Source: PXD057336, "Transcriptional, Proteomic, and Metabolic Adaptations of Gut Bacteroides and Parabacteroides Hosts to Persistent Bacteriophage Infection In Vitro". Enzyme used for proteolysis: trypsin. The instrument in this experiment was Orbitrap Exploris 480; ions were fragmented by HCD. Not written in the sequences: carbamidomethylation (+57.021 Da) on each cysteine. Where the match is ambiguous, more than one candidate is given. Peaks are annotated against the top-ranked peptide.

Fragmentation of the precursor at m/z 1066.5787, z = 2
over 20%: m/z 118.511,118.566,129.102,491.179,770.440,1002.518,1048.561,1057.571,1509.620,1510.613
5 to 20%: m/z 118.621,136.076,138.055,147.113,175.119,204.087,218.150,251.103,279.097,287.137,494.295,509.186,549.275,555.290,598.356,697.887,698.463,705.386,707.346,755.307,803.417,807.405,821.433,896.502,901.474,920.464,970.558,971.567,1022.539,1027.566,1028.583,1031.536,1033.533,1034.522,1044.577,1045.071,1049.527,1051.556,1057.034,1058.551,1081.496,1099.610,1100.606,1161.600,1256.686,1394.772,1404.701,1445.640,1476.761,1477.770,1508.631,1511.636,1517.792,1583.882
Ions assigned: 136.076 Y immonium, 175.119 y1, 549.275 y4, 598.356 b7, 705.386 y5, 1049.527 y8, 1057.571 parent-H2O++, 1404.701 y12-NH3, 1517.792 y13-NH3, 1583.882 b16
Proposed peptide: IGASAVVLSTIASQERPNYR
Probability correct: 90%
Calculated mass: 2131.1386 Da
Error: +2.0 ppm
Explained intensity: 14%
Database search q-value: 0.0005
Neutral mass: 2131.143 Da
Order not shown by the fragments: I1-V7, L8-A12, S13-E15, P17-Y19